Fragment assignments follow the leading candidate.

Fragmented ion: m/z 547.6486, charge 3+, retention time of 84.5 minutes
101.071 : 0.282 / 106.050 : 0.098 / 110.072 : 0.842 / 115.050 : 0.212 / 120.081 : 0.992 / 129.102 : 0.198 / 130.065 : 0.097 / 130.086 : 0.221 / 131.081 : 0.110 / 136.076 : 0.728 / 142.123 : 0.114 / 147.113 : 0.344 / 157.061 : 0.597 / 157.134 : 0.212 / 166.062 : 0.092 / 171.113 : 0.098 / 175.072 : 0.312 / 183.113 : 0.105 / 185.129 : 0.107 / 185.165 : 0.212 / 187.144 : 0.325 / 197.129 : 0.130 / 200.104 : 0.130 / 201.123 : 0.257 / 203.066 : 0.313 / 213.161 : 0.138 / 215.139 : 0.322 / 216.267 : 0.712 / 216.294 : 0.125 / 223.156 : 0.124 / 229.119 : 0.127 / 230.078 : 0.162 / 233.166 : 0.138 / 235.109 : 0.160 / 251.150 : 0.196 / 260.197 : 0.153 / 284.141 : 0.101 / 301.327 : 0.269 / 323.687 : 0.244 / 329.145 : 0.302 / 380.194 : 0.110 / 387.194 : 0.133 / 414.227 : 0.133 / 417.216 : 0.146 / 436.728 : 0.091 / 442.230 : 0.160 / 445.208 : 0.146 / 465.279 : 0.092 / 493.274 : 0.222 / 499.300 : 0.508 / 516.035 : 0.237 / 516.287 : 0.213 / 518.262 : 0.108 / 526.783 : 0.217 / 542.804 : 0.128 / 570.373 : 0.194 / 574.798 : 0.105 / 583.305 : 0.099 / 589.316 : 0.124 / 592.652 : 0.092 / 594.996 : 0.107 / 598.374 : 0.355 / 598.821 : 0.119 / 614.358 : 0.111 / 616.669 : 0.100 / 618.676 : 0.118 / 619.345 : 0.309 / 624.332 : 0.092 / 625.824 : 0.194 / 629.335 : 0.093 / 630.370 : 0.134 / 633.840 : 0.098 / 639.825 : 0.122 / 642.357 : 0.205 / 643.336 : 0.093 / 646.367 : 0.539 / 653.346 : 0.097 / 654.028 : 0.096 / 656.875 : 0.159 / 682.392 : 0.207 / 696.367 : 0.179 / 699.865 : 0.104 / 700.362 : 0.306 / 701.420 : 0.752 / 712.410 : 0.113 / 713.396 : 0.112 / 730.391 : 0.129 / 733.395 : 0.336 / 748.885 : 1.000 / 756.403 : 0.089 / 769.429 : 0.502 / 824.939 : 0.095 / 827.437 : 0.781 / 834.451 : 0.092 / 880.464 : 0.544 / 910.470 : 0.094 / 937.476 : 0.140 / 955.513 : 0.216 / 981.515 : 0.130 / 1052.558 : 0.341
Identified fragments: immonium Q 101.071, y1-H2O 129.102, y1-NH3 130.086, y1 147.113, y3++ 187.144, y2 260.197, b8++ 414.227, b5 499.300, a6 570.373, b6 598.374, b12-H2O++ 625.824, y6 701.420, b7 712.410, b8 827.437
Match: ARVTAVNDIAEQLLK [firm]
PTMs: none
Formula: C71H125N21O23
Calculated mass: 1639.9257 Da
Explained intensity: 20%
Bond coverage: 8 of 14
Protein: Spectrin beta chain (Sptbn2, Q68FG2)
Location: 906-920
Taxon: Mus musculus
Precursor neutral mass: 1639.924 Da
Peptide ends: one end was not made by the enzyme
Order not fixed by the main ion series: A1-A5, A10-Q12

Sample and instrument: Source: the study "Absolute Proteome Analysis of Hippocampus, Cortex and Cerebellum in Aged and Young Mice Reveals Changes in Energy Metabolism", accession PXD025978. The biological material was derived from Mus musculus. Conditions of this sample: strain: C57BL/10J; extract: SDS lysate, MED FASP LysC and trypsin digest. Enzyme: trypsin. Fragmentation by HCD; spectra measured on Q Exactive HF.